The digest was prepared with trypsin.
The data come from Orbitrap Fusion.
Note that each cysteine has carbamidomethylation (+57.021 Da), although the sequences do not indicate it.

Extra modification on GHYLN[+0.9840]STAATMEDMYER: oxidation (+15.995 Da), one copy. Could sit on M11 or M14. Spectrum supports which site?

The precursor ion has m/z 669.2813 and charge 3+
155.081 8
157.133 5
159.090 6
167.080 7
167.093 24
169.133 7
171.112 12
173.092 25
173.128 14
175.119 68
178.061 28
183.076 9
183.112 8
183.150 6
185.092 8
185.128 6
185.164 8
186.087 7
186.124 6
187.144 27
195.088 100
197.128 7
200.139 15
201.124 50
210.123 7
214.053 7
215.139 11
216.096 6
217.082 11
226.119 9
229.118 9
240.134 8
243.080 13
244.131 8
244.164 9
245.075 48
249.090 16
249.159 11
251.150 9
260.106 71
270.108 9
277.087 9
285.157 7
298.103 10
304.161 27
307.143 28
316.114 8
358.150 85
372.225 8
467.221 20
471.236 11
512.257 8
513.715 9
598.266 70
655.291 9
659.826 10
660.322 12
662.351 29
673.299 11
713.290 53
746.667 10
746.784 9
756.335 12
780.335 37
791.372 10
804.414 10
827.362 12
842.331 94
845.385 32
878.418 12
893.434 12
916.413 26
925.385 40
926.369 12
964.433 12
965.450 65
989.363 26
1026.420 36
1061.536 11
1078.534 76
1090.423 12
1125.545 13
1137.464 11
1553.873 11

The observation of y4 at 598.266, y5 at 713.290 and y6 at 842.331 is consistent with M11 and inconsistent with M14. Result: site M11, GHYLN[+0.9840]STAATM[+15.9949]EDMYER.

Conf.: strong, 95%
Matched peaks: 175.119 [y1], 304.161 [y2], 467.221 [y3], 598.266 [y4], 713.290 [y5], 842.331 [y6], 989.363 [y7], 1090.423 [y8], 195.088 [b2], 358.150 [b3], 471.236 [b4], 673.299 [b6], 845.385 [b8], 916.413 [b9], 1026.420 [y8-CH4SO], 655.291 [b6-H2O], 756.335 [b7-H2O], 827.362 [b8-H2O], 167.093 [a2], 226.119 [internal TAA-H2O], 244.131 [internal TAA]